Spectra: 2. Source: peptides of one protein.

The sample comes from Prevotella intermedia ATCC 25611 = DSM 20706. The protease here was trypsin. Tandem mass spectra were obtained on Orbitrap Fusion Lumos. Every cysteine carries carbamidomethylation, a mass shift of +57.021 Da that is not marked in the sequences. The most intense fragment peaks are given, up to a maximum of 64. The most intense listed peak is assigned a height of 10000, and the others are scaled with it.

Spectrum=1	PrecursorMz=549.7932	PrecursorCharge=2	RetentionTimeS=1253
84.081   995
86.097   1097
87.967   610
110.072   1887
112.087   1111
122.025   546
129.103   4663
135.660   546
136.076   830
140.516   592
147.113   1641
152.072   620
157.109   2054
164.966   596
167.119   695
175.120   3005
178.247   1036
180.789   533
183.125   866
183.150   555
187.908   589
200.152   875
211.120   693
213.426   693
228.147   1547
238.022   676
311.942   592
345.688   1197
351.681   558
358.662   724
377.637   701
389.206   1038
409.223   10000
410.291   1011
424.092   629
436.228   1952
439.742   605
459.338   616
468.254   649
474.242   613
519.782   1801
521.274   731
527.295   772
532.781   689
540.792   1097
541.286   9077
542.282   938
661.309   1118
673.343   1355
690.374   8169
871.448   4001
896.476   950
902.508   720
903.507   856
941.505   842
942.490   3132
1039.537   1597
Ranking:
#1 RAPIHDSFR	secure
What each peak is: 86.10 -> Imm-L/I, 110.07 -> Imm-H, 112.09 -> Imm-R-NH3, 157.11 -> y1-H2O, 175.12 -> y1, 200.15 -> a2, 211.12 -> b2-NH3, 228.15 -> b2, 345.69 -> b6(2+), 389.21 -> b7(2+), 409.22 -> y3, 436.23 -> y7(2+), 540.79 -> p-H2O(2+), 541.29 -> p-NH3(2+), 661.31 -> y5, 673.34 -> b6-NH3, 690.37 -> b6, 871.45 -> y7, 942.49 -> y8

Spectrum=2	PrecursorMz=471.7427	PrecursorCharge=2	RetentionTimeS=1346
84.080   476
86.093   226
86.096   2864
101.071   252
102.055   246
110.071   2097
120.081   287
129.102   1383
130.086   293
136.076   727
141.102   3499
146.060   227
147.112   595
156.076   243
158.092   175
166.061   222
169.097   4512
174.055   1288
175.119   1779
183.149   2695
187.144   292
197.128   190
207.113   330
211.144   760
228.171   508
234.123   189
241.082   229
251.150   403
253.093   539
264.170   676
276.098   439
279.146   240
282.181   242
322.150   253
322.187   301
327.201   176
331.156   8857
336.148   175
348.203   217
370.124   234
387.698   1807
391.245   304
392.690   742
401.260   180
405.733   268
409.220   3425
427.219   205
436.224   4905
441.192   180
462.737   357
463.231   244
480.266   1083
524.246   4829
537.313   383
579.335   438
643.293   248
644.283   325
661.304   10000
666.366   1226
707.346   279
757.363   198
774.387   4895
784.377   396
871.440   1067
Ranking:
#1 APIHDSFR	secure
What each peak is: 86.10 -> Imm-L/I, 110.07 -> Imm-H, 120.08 -> Imm-F, 141.10 -> a2, 158.09 -> y1-NH3, 169.10 -> b2, 175.12 -> y1, 183.15 -> internal PI-CO, 211.14 -> internal PI, 251.15 -> internal IH, 253.09 -> internal HD, 264.17 -> b3-H2O, 282.18 -> b3, 322.15 -> y5-H2O(2+), 322.19 -> y2, 331.16 -> y5(2+), 348.20 -> internal PIH, 387.70 -> y6(2+), 409.22 -> y3, 427.22 -> y7-H2O(2+), 436.22 -> y7(2+), 462.74 -> p-H2O(2+), 463.23 -> p-NH3(2+), 524.25 -> y4, 643.29 -> y5-H2O, 644.28 -> y5-NH3, 661.30 -> y5, 757.36 -> y6-NH3, 774.39 -> y6, 871.44 -> y7

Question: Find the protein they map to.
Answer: Phospho-N-acetylmuramoyl-pentapeptide-transferase (mraY, A0A2M8M9N1).

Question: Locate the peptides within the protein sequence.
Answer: RAPIHDSFR (367-375), APIHDSFR (368-375).

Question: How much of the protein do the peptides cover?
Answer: Of the 423 residues in the protein, the peptides cover 9, or 2%.